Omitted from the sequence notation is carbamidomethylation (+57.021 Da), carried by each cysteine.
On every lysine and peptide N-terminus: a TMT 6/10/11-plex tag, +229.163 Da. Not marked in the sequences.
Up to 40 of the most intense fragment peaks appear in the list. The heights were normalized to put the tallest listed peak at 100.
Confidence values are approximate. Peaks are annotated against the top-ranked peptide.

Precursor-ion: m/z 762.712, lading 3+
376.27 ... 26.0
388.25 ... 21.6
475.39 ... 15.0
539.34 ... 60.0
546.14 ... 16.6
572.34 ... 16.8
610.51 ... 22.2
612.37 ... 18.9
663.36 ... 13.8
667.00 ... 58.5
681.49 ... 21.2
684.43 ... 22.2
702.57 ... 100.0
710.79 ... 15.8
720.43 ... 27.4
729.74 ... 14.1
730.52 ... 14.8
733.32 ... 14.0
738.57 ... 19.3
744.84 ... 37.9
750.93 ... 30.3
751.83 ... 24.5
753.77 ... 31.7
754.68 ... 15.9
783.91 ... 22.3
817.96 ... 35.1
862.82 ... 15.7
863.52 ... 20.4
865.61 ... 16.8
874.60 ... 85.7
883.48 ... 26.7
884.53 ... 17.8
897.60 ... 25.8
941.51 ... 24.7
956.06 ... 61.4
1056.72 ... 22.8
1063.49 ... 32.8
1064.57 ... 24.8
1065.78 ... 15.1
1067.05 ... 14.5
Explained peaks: 388.25 -> y(4) | 475.39 -> y(5) | 663.36 -> y(7) | 720.43 -> y(8) | 883.48 -> y(9) | 667.00 -> b(10)²⁺ | 702.57 -> b(11)²⁺ | 783.91 -> b(12)²⁺ | 862.82 -> b(14)²⁺ | 1056.72 -> b(19)²⁺ | 897.60 -> b(15)-H2O²⁺ | 884.53 -> y(9) M+1
Putative peptide: TSDSGNWIEIAYGTSSGGVR
Confidence in the match: 90%
Theoretical neutral mass: 2285.1127 Da
Intensity explained: 33%
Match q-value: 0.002
Observed mass: 2285.114 Da

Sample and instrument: Sample species: Homo sapiens. Protease used: trypsin. The measurements used Orbitrap Fusion Lumos as the mass spectrometer and CID for fragmentation. Fragment m/z values are accurate only to about 0.5.